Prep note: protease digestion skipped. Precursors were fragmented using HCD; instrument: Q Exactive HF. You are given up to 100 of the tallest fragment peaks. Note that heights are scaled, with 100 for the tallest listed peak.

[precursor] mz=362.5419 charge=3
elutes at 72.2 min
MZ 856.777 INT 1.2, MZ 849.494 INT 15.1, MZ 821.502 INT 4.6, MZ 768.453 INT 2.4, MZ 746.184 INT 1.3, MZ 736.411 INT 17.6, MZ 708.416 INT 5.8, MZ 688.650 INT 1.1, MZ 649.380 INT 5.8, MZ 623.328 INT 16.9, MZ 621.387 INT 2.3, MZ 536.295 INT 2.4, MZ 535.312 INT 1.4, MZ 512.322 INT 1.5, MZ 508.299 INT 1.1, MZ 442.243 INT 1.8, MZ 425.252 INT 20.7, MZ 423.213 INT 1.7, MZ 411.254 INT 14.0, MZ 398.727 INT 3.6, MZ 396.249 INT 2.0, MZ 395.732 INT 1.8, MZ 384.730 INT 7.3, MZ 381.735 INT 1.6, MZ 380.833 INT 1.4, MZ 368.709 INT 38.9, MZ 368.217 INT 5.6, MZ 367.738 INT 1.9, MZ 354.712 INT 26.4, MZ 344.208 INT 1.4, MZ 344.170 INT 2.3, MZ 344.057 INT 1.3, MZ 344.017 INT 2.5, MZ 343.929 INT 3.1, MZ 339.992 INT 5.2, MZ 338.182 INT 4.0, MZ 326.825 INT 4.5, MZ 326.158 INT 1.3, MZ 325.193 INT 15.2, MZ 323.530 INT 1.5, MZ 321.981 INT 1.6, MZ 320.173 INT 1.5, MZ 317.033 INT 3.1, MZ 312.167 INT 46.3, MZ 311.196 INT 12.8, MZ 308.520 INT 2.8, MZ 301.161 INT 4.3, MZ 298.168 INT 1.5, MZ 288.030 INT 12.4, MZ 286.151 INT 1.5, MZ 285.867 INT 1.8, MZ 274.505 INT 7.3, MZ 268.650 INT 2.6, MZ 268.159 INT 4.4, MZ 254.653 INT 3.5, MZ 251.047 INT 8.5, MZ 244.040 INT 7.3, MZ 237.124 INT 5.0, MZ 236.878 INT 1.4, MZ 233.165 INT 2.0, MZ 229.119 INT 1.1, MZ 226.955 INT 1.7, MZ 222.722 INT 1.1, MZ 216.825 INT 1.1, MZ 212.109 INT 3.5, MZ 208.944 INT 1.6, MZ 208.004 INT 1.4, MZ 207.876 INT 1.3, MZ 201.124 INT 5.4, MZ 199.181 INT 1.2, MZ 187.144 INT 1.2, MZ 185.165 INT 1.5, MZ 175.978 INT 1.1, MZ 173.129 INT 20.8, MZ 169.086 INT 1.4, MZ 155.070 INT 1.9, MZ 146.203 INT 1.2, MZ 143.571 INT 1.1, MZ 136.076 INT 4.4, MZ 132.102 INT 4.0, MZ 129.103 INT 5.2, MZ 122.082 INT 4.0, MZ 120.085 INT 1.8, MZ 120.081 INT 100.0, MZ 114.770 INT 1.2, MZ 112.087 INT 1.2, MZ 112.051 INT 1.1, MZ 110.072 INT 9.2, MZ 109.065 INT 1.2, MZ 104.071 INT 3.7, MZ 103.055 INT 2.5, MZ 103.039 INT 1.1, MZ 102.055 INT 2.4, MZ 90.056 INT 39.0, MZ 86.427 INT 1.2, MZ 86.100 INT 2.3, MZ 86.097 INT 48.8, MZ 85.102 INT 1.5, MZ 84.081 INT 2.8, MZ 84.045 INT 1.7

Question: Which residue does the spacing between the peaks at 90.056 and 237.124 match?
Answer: Difference 147.068, in line with phenylalanine (F) (residue mass 147.068).

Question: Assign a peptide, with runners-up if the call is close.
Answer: SLHERILFA, probability 0.99

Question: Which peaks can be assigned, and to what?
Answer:
m/z 84.045: imm. E-H2O
m/z 86.097: imm. L/I
m/z 90.056: y1
m/z 102.055: imm. E
m/z 110.072: imm. H
m/z 112.087: imm. R-NH3
m/z 120.081: imm. F
m/z 173.129: a2
m/z 201.124: b2
m/z 237.124: y2
m/z 286.151: internal-ER
m/z 312.167: b5 2+
m/z 320.173: b3-H2O
m/z 338.182: b3
m/z 368.709: b6 2+
m/z 423.213: internal-HER
m/z 425.252: b7 2+
m/z 512.322: internal-ERIL
m/z 536.295: internal-LHER
m/z 623.328: b5
m/z 708.416: a6
m/z 736.411: b6
m/z 821.502: a7
m/z 849.494: b7